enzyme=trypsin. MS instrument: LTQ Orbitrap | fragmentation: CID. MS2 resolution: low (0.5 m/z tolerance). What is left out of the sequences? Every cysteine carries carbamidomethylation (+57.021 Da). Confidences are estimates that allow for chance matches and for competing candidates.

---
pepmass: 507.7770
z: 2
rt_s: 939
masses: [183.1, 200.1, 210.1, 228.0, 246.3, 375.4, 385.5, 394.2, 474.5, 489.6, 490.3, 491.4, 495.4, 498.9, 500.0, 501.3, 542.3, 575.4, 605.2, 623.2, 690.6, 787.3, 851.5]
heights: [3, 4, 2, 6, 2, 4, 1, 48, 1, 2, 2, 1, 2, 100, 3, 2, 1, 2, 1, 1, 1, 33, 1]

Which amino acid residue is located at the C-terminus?
Lysine, K.

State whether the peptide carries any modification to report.
No, none.

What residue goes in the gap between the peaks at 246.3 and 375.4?
A residue mass of 129.0, that of glutamate (E), matches the observed gap of 129.1.

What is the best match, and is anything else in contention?
QVPDTVEVK
How sure: 0.99

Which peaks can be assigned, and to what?
200.1 [a2]; 246.3 [y2]; 375.4 [y3]; 394.2 [y7++]; 498.9 [precursor-H2O++]; 787.3 [y7]

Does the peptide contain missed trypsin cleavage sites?
It has none.

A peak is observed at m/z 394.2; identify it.
The ion observed at m/z 394.2 is y7++. It represents the last 7 residues (PDTVEVK), charge 2+.

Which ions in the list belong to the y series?
y2, y3 and y7.